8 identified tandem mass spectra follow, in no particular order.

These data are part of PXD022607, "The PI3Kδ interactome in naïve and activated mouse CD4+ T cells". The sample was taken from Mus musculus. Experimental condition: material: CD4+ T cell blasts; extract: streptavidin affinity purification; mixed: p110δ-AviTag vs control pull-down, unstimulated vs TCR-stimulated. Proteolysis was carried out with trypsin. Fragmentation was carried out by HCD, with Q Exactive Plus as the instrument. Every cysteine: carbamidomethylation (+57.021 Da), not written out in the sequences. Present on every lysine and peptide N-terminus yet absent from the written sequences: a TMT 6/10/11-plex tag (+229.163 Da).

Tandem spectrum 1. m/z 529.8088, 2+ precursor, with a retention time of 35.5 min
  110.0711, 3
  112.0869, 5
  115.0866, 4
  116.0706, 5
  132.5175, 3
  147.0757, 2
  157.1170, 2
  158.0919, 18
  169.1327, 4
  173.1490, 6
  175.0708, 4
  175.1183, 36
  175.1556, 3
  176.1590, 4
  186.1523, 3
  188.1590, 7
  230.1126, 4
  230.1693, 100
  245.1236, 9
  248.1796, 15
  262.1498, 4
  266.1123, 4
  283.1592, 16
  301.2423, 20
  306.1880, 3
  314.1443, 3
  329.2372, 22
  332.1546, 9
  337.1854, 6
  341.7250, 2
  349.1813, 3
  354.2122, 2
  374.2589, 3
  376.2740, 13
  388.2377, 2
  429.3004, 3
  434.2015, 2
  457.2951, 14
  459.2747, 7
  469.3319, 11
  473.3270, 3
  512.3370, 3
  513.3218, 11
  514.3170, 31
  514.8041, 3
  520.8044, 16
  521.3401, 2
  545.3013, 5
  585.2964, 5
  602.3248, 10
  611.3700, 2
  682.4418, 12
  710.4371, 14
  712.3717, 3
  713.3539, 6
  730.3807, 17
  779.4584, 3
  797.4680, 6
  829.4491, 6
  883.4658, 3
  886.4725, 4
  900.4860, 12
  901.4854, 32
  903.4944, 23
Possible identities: {"VQGPVSSR": 0.99}
Fragment annotation:
m/z 112.0869: imm. R-NH3
m/z 147.0757: int. SS-CO
m/z 158.0919: y_1-NH3
m/z 175.0708: int. SS
m/z 175.1183: y_1
m/z 230.1693: whole tag
m/z 245.1236: y_2-NH3
m/z 262.1498: y_2
m/z 301.2423: a_1
m/z 329.2372: b_1
m/z 332.1546: y_3-NH3
m/z 349.1813: y_3
m/z 429.3004: a_2
m/z 457.2951: b_2
m/z 514.3170: b_3
m/z 520.8044: precursor-H2O²⁺
m/z 545.3013: y_5
m/z 585.2964: y_6-NH3
m/z 602.3248: y_6
m/z 611.3700: b_4
m/z 682.4418: a_5
m/z 710.4371: b_5
m/z 712.3717: y_7-H2O
m/z 713.3539: y_7-NH3
m/z 730.3807: y_7
m/z 779.4584: b_6-H2O
m/z 797.4680: b_6

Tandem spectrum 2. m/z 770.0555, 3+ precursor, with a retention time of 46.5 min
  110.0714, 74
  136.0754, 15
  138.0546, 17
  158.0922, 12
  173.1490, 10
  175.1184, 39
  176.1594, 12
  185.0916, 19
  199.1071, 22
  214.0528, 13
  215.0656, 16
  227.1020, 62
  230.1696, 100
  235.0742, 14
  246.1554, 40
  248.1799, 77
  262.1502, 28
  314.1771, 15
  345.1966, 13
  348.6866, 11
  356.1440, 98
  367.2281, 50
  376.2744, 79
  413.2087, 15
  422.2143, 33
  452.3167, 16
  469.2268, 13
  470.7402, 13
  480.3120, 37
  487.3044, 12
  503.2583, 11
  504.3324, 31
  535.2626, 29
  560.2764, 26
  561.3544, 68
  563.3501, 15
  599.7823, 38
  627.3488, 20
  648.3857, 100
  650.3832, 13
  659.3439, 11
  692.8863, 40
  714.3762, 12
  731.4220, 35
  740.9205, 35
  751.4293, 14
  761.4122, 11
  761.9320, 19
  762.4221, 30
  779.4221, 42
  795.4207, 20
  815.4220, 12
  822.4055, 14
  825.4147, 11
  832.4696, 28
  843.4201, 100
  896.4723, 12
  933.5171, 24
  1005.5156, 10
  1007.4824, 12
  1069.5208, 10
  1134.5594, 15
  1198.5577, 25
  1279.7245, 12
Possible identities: {"HIM[+15.9949]SEPEEITTM[+15.9949]SGQK": 0.99}
Fragment annotation:
m/z 110.0714: imm. H
m/z 199.1071: int. EP-CO
m/z 227.1020: int. EP
m/z 230.1696: whole tag
m/z 235.0742: int. M[+15.9949]S
m/z 314.1771: b_3²⁺
m/z 348.6866: b_4-H2O²⁺
m/z 356.1440: int. EPE
m/z 367.2281: b_1
m/z 376.2744: y_1
m/z 413.2087: b_5-H2O²⁺
m/z 422.2143: b_5²⁺
m/z 452.3167: a_2
m/z 469.2268: int. PEEI
m/z 470.7402: b_6²⁺
m/z 480.3120: b_2
m/z 487.3044: y_2-NH3
m/z 504.3324: y_2
m/z 535.2626: b_7²⁺
m/z 561.3544: y_3
m/z 563.3501: b_3-CH4SO
m/z 599.7823: b_8²⁺
m/z 627.3488: b_3
m/z 648.3857: y_4
m/z 650.3832: b_4-CH4SO
m/z 714.3762: b_4
m/z 731.4220: y_5-CH4SO
m/z 779.4221: b_5-CH4SO
m/z 795.4207: y_5
m/z 815.4220: a_5
m/z 825.4147: b_5-H2O
m/z 832.4696: y_6-CH4SO
m/z 843.4201: b_5
m/z 896.4723: y_6
m/z 933.5171: y_7-CH4SO
m/z 1005.5156: b_7-CH4SO
m/z 1069.5208: b_7
m/z 1134.5594: b_8-CH4SO
m/z 1198.5577: b_8

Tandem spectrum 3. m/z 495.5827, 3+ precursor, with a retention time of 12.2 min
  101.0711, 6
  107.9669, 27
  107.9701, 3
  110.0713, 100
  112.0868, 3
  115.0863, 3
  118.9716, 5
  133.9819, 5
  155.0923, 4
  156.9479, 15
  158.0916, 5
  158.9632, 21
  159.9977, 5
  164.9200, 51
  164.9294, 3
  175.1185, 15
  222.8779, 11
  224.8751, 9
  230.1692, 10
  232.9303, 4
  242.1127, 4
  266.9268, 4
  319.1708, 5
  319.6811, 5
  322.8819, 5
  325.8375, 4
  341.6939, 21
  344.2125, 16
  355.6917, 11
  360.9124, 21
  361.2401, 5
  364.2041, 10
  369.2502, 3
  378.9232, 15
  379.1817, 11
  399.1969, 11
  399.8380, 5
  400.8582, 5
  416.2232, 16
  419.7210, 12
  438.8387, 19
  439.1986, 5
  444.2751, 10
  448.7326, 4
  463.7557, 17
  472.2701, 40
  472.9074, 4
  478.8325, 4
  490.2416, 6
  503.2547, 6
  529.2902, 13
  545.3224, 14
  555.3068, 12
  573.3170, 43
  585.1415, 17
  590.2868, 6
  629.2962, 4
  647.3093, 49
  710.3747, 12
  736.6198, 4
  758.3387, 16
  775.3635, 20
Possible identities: {"NQTHQGSSPGSR": 0.99}
Fragment annotation:
m/z 101.0711: imm. Q
m/z 110.0713: imm. H
m/z 112.0868: imm. R-NH3
m/z 158.0916: y_1-NH3
m/z 175.1185: y_1
m/z 230.1692: whole tag
m/z 242.1127: int. SPG
m/z 319.1708: y_3
m/z 344.2125: b_1
m/z 355.6917: b_4²⁺
m/z 379.1817: y_8-H2O²⁺
m/z 399.1969: y_4-NH3
m/z 416.2232: y_4
m/z 419.7210: b_5²⁺
m/z 444.2751: a_2
m/z 472.2701: b_2
m/z 503.2547: y_5
m/z 545.3224: a_3
m/z 555.3068: b_3-H2O
m/z 573.3170: b_3
m/z 590.2868: y_6
m/z 629.2962: y_7-H2O
m/z 647.3093: y_7
m/z 710.3747: b_4
m/z 758.3387: y_8-NH3
m/z 775.3635: y_8

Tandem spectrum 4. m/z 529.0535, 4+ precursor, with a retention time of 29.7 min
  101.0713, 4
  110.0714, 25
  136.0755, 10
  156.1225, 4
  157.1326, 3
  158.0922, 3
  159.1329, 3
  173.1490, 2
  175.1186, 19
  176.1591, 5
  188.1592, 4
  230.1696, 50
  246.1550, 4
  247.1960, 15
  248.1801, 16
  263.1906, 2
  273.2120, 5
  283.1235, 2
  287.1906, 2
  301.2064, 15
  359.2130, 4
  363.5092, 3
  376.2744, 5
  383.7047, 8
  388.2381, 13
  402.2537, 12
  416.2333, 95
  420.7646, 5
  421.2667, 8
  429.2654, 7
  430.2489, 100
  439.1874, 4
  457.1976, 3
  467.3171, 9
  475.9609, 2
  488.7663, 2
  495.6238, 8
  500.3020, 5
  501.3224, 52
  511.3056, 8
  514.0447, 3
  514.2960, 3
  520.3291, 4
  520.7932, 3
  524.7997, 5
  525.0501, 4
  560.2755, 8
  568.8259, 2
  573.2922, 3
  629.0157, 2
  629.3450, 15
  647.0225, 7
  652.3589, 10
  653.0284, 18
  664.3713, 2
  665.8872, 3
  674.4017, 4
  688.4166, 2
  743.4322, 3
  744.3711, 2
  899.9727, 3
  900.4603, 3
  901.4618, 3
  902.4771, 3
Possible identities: {"AQAEHAEKEKER": 0.99}
Fragment annotation:
m/z 101.0713: imm. Q
m/z 110.0714: imm. H
m/z 158.0922: y_1-NH3
m/z 175.1186: y_1
m/z 230.1696: whole tag
m/z 273.2120: a_1
m/z 301.2064: b_1
m/z 383.7047: b_5²⁺
m/z 429.2654: b_2
m/z 495.6238: y_8³⁺
m/z 500.3020: b_3
m/z 524.7997: precursor-NH3⁴⁺
m/z 525.0501: precursor-NH3⁴⁺ iso1
m/z 629.3450: b_4
m/z 665.8872: y_7-NH3²⁺
m/z 674.4017: y_7²⁺

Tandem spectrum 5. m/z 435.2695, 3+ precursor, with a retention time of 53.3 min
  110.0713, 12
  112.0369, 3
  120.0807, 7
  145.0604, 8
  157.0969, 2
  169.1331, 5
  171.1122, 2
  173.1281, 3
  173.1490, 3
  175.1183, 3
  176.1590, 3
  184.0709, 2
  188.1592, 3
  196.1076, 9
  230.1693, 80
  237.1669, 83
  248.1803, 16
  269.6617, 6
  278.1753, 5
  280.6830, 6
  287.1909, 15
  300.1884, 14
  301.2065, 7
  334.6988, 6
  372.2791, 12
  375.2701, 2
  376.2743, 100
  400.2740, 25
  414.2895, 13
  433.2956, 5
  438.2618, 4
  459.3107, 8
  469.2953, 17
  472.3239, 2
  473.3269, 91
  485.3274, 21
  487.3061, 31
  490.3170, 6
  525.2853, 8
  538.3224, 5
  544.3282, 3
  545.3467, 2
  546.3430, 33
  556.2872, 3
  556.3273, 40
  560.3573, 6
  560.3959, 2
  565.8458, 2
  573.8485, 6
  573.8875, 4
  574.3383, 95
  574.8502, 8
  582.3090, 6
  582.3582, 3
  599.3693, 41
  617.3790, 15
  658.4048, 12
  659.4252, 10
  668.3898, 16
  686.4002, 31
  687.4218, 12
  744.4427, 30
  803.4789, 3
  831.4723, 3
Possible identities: {"GLSSLGSPK": 0.99}
Fragment annotation:
m/z 145.0604: int. GS
m/z 171.1122: int. LG
m/z 230.1693: whole tag
m/z 237.1669: y_2²⁺
m/z 280.6830: y_3²⁺
m/z 287.1909: b_1
m/z 300.1884: y_4-H2O²⁺
m/z 372.2791: a_2
m/z 376.2743: y_1
m/z 400.2740: b_2
m/z 459.3107: a_3
m/z 469.2953: b_3-H2O
m/z 473.3269: y_2
m/z 487.3061: b_3
m/z 546.3430: a_4
m/z 556.3273: b_4-H2O
m/z 560.3573: y_3
m/z 574.3383: b_4
m/z 599.3693: y_4-H2O
m/z 617.3790: y_4
m/z 659.4252: a_5
m/z 687.4218: b_5
m/z 744.4427: b_6
m/z 803.4789: a_7
m/z 831.4723: b_7

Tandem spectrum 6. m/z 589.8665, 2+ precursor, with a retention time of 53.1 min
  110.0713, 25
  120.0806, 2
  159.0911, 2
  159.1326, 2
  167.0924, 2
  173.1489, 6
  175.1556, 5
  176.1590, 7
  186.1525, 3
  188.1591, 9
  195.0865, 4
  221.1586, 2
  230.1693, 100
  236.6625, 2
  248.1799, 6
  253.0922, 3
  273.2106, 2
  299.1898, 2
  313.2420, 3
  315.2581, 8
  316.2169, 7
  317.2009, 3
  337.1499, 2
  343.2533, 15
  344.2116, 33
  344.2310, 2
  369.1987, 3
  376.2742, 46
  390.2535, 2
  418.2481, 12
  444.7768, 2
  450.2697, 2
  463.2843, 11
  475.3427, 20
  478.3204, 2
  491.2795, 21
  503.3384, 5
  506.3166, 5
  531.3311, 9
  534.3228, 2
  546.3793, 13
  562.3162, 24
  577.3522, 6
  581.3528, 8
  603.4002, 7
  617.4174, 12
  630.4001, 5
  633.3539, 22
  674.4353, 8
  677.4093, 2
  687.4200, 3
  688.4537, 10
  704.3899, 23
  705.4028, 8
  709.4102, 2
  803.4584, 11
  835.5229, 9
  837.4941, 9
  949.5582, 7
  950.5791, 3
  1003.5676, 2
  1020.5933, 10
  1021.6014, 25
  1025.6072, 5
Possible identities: {"NFAAAVK": 0.99}
Fragment annotation:
m/z 120.0806: imm. F
m/z 230.1693: whole tag
m/z 316.2169: a_1
m/z 344.2116: b_1
m/z 376.2742: y_1
m/z 463.2843: a_2
m/z 475.3427: y_2
m/z 491.2795: b_2
m/z 534.3228: a_3
m/z 546.3793: y_3
m/z 562.3162: b_3
m/z 581.3528: precursor-NH3²⁺
m/z 617.4174: y_4
m/z 633.3539: b_4
m/z 688.4537: y_5
m/z 704.3899: b_5
m/z 803.4584: b_6
m/z 835.5229: y_6

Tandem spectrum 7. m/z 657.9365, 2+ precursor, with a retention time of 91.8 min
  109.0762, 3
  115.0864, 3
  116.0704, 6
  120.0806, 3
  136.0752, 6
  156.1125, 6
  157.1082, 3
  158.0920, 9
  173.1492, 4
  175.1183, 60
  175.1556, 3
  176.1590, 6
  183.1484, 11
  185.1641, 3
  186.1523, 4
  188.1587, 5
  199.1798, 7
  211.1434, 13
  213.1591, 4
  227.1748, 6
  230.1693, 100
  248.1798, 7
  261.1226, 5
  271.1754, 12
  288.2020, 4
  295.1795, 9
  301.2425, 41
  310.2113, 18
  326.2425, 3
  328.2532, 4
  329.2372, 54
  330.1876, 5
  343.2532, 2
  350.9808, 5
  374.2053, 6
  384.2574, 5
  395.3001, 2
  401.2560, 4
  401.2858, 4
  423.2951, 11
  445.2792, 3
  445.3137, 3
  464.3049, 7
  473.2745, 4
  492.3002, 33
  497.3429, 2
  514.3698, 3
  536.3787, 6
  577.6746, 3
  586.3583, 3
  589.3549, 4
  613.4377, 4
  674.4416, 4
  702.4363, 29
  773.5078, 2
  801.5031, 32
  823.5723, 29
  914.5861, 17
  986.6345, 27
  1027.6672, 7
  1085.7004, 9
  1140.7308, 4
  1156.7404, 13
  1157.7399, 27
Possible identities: {"VYPIVLLIR": 0.99}
Fragment annotation:
m/z 136.0752: imm. Y
m/z 157.1082: y_1-H2O
m/z 158.0920: y_1-NH3
m/z 175.1183: y_1
m/z 183.1484: int. PI-CO
m/z 185.1641: int. IV-CO
m/z 199.1798: int. LL-CO
m/z 211.1434: int. PI
m/z 213.1591: int. IV
m/z 227.1748: int. LL
m/z 230.1693: whole tag
m/z 261.1226: int. YP
m/z 271.1754: y_2-NH3
m/z 288.2020: y_2
m/z 301.2425: a_1
m/z 310.2113: int. PIV
m/z 326.2425: int. IVL
m/z 329.2372: b_1
m/z 374.2053: int. YPI
m/z 384.2574: y_3-NH3
m/z 401.2858: y_3
m/z 423.2951: int. PIVL
m/z 464.3049: a_2
m/z 473.2745: int. YPIV
m/z 492.3002: b_2
m/z 497.3429: y_4-NH3
m/z 514.3698: y_4
m/z 536.3787: int. PIVLL
m/z 589.3549: b_3
m/z 613.4377: y_5
m/z 674.4416: a_4
m/z 702.4363: b_4
m/z 773.5078: a_5
m/z 801.5031: b_5
m/z 823.5723: y_7
m/z 914.5861: b_6
m/z 986.6345: y_8
m/z 1027.6672: b_7

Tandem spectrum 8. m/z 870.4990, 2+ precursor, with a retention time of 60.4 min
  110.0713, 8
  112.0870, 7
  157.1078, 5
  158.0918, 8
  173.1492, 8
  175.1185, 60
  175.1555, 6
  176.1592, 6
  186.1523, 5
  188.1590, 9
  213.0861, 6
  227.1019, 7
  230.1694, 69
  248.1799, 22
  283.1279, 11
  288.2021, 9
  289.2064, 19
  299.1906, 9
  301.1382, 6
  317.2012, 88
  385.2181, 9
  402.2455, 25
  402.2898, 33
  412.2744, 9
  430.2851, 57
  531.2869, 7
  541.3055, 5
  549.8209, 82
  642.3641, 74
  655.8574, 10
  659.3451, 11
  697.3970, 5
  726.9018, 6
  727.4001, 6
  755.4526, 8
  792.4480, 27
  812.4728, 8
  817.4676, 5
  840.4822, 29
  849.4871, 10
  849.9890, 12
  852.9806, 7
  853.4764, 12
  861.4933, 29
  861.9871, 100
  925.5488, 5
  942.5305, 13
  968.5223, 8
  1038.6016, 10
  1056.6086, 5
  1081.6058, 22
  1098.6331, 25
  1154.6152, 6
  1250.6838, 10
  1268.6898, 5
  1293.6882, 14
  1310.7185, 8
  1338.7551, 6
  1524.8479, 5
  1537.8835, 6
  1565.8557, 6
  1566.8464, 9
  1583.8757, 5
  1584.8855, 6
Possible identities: {"SLPDLGLRQENIR": 0.99}
Fragment annotation:
m/z 112.0870: imm. R-NH3
m/z 157.1078: y_1-H2O
m/z 158.0918: y_1-NH3
m/z 175.1185: y_1
m/z 213.0861: int. PD
m/z 230.1694: whole tag
m/z 288.2021: y_2
m/z 289.2064: a_1
m/z 317.2012: b_1
m/z 385.2181: y_3-NH3
m/z 402.2455: y_3
m/z 402.2898: a_2
m/z 412.2744: b_2-H2O
m/z 430.2851: b_2
m/z 531.2869: y_4
m/z 541.3055: y_9-NH3²⁺
m/z 549.8209: y_9²⁺
m/z 642.3641: b_4
m/z 655.8574: y_11²⁺
m/z 659.3451: y_5
m/z 726.9018: b_11²⁺
m/z 727.4001: b_11²⁺ iso1
m/z 755.4526: b_5
m/z 812.4728: b_6
m/z 861.4933: precursor-H2O²⁺
m/z 861.9871: precursor-NH3²⁺
m/z 925.5488: b_7
m/z 968.5223: y_8-NH3
m/z 1081.6058: y_9-NH3
m/z 1098.6331: y_9
m/z 1293.6882: y_11-NH3
m/z 1310.7185: y_11
m/z 1338.7551: b_10